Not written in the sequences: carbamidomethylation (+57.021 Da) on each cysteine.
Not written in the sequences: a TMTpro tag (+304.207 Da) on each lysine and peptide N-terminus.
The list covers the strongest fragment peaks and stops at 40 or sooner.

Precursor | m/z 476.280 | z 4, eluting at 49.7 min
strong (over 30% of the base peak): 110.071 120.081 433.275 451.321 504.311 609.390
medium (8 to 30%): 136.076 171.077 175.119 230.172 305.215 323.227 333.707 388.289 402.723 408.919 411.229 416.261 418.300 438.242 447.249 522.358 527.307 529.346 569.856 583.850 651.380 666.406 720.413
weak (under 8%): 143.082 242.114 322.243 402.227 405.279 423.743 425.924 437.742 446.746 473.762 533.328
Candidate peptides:
1. QAFSTAAALQSAK, probability 0.99
Mods: only the fixed ones; Monoisotopic mass: 1901.0868 Da; Share of listed intensity explained: 49%; Cleavages seen: 6 of 12; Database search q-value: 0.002; From protein: TBC1 domain family member 4 (TBC1D4, O60343); Protein positions: 435-447; Organism: Homo sapiens; Measured neutral mass: 1901.091 Da; Order not shown by the fragments: S4-Q10
Fragment ions: 120.08 imm(F); 143.08 int. AA; 305.22 whole tag; 405.28 a1; 433.28 b1; 451.32 y1; 504.31 b2; 522.36 y2; 609.39 y3; 651.38 b3

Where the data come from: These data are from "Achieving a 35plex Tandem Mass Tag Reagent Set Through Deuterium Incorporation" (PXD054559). The sample derives from Homo sapiens. Sample details: material: cells. Proteins were proteolysed with trypsin. The data were collected using HCD fragmentation.